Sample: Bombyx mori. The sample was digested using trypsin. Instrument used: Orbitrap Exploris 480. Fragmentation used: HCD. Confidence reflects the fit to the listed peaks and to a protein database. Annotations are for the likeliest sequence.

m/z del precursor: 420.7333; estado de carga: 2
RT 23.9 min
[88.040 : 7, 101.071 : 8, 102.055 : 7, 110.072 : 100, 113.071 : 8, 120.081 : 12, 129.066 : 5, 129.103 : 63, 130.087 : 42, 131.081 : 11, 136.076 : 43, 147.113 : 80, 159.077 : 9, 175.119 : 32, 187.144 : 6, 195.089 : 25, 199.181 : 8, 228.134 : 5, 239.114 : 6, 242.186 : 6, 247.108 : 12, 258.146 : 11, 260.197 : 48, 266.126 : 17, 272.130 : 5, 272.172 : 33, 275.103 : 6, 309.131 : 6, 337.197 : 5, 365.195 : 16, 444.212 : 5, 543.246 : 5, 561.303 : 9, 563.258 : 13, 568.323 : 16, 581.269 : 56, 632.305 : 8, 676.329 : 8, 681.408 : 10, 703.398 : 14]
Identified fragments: y1 +K (147.113), y2 +I (260.197), y7 (703.398), b2 +HG (195.089), b3 +A (266.126), b4 +V (365.195), b6 +TD (581.269), y1-H2O (129.103), y1-NH3 (130.087), y2-H2O (242.186), b6-H2O (563.258), a4 (337.197), internal GA-CO (101.071), internal GA (129.066), internal GAV (228.134), immonium D (88.040), immonium H (110.072)
Best candidate: HGAVTDIK [confident, 99%]
Modified residues: none | Precursor error: +2.3 ppm | Precursor neutral mass: 839.452 Da